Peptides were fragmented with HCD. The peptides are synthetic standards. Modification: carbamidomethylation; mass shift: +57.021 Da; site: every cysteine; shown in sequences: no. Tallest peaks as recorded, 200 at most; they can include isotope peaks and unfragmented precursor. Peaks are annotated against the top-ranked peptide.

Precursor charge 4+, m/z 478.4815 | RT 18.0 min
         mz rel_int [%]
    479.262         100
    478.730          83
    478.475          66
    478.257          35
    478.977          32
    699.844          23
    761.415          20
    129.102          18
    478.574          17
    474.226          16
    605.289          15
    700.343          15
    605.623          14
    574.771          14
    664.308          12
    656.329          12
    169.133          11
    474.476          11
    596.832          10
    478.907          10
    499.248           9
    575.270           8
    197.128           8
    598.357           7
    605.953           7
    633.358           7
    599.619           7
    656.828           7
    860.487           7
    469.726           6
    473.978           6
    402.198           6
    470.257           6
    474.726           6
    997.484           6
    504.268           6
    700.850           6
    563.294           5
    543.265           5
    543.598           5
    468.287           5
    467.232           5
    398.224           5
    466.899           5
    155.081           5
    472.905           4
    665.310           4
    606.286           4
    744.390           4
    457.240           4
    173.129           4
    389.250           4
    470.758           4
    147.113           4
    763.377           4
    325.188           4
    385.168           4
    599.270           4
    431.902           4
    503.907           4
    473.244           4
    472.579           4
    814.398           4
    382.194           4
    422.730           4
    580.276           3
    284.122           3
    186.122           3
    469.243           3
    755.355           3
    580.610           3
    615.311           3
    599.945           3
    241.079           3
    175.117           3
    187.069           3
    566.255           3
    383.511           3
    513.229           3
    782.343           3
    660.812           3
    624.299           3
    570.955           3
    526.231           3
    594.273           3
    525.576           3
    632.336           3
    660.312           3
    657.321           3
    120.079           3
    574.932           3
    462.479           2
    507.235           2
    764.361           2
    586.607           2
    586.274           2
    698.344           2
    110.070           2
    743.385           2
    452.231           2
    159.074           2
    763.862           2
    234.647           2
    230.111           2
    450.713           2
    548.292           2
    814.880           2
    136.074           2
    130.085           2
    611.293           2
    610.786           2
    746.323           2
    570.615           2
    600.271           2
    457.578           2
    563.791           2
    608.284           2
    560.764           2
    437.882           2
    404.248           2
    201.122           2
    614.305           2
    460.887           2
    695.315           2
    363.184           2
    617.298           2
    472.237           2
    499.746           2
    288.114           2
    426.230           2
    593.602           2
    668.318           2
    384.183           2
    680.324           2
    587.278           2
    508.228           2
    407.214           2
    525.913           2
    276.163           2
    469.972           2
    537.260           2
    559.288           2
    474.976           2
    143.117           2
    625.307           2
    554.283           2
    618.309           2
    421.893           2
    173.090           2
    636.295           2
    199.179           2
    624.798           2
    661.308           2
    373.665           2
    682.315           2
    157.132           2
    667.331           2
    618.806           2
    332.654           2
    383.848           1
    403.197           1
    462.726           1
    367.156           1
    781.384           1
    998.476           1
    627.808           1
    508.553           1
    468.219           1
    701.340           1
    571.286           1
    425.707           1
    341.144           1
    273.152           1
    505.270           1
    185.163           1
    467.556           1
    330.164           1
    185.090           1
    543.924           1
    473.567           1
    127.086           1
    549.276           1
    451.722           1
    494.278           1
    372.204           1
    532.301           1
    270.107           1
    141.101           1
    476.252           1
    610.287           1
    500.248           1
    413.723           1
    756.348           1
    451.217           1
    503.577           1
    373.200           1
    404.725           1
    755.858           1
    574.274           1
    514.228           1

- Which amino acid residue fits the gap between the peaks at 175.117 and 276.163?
  Difference 101.046, in line with threonine (T) (residue mass 101.048).

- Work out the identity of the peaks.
  y(1)+ +R = 175.117, y(2)+ +T = 276.163, y(3)+ +I = 389.250, y(4)+ +D = 504.268, y(5)+ +C = 664.308, y(5)++ = 332.654, y(6)+ +V = 763.377, y(6)++ = 382.194, y(7)++ +H = 450.713, y(8)+ +P = 997.484, y(8)++ = 499.248, y(9)++ +K = 563.294, y(10)++ +E = 627.808, y(11)++ +G = 656.329, y(11)+++ = 437.882, y(12)++ +S = 699.844, y(12)+++ = 466.899, y(13)++ +Q = 763.862, y(14)++ +T = 814.398, y(14)+++ = 543.265, y(15)+++ +E = 586.274, y(16)+++ +G = 605.289, b(2)+ +PG = 155.081, b(3)+ +E = 284.122, b(4)+ +T = 385.168, b(5)+ +Q = 513.229, b(11)++ = 574.771, b(11)+++ = 383.511, b(12)++ +V = 624.299, b(14)+++ +CD = 508.228, y(3)-H2O++ = 186.122, y(9)-H2O++ = 554.283, y(13)-NH3++ = 755.355, b(4)-H2O+ = 367.156, b(11)-NH3++ = 566.255, b(12)-H2O++ = 615.311, b(13)-H2O++ = 695.315, a(2)+ = 127.086, prec-H2O++++ = 473.978, prec-NH3++++ = 474.226, GE-CO internal = 159.074, GE internal = 187.069, TQ internal = 230.111, DIT internal = 330.164, SGEK internal = 402.198, immonium H = 110.070, b(11)+++ isotope = 383.848, b(11)+++ 2nd isotope = 384.183, SGEK internal isotope = 403.197, y(7)++ isotope = 451.217, y(7)++ 2nd isotope = 451.722, y(12)+++ isotope = 467.232, prec-NH3++++ isotope = 474.476, prec-NH3++++ 2nd isotope = 474.726, prec-NH3++++ 3rd isotope = 474.976, y(8)++ isotope = 499.746, y(8)++ 2nd isotope = 500.248, y(4)+ isotope = 505.270, b(5)+ isotope = 514.228, y(14)+++ isotope = 543.598, y(9)++ isotope = 563.791, b(11)++ isotope = 575.270, y(15)+++ isotope = 586.607, y(16)+++ isotope = 605.623, y(16)+++ 2nd isotope = 605.953, y(16)+++ 3rd isotope = 606.286, b(12)++ isotope = 624.798, y(11)++ isotope = 656.828, y(5)+ isotope = 665.310, y(12)++ isotope = 700.343, y(12)++ 2nd isotope = 700.850, y(13)-NH3++ isotope = 755.858, y(13)++ isotope = 764.361

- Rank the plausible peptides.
  PGETQSGEKPHVCDITR
ID confidence: confident

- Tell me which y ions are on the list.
  y1, y2, y3, y4, y5, y6, y7, y8, y9, y10, y11, y12, y13, y14, y15 and y16.

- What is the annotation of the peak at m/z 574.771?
  What appears at m/z 574.771 is b(11)++, namely the first 11 residues (PGETQSGEKPH), charge 2+.

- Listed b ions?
  b2, b3, b4, b5, b11, b12 and b14.